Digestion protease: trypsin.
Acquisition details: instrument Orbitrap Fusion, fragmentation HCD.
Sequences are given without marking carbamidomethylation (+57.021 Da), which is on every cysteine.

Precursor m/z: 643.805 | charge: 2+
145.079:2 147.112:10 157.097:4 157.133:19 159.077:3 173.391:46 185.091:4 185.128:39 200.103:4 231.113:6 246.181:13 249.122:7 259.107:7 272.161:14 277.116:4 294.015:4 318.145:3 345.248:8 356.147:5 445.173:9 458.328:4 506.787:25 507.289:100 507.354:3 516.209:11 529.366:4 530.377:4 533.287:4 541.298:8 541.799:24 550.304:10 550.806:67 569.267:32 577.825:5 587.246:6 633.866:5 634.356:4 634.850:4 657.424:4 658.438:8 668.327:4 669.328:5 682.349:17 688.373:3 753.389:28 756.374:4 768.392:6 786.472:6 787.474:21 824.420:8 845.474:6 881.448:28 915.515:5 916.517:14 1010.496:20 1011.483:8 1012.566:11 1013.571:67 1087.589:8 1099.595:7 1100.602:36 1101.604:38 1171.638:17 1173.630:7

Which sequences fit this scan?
{"EFEGAAIGSSYR": "almost certain"}

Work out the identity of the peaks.
a2: 249.122
b2-H2O: 259.107
b2: 277.116
b4-H2O: 445.173
b5-H2O: 516.209
y5: 569.267
b6-H2O: 587.246
y6: 682.349
y7: 753.389
y8: 824.420
y9: 881.448
y10: 1010.496
Likely co-fragmented peptide: IASPEEQALVVK (2+), giving y1 147.112, b2 185.128, y2 246.181, b3 272.161, y3 345.248, y6 657.424, y7 786.472, y8 915.515, y9 1012.566, y10 1099.595